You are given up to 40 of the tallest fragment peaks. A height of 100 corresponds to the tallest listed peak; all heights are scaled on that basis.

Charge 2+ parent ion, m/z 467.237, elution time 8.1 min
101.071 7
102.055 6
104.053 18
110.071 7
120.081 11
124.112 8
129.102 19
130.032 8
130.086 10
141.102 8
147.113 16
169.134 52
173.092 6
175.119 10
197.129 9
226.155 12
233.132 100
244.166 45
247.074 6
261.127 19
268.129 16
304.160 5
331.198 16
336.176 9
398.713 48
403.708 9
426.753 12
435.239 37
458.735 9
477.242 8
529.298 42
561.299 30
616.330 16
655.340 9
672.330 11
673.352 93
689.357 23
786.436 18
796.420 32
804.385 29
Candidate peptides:
1) M[Oxidation]LGSPTSPK (0.99)
Modifications: oxidation on M1
Molecular formula: C39H68N10O14S
Intensity explained: 57%
Bonds covered: 7 of 8
From protein: Nucleoporin NUP35 (NUP35, Q8NFH5)
Protein positions: 19-27
Organism: Homo sapiens
Stretches of unproven order: P5-T6
Ion assignments: 104.053 [Imm-M], 129.102 [y1-H2O+], 130.086 [y1-NH3+], 147.113 [y1+], 197.129 [b2-CH4SO+], 226.155 [y2-H2O+], 233.132 [a2+], 244.166 [y2+], 261.127 [b2+], 331.198 [y3+], 435.239 [prec-CH4SO++], 529.298 [y5+], 616.330 [y6+], 655.340 [y7-H2O+], 673.352 [y7+], 786.436 [y8+]

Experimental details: This one is from Homo sapiens. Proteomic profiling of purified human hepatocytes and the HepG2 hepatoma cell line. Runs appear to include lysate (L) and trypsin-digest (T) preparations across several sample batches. Sample conditions: method: Q Exactive, LC-MS/MS. Peptides were fragmented with HCD.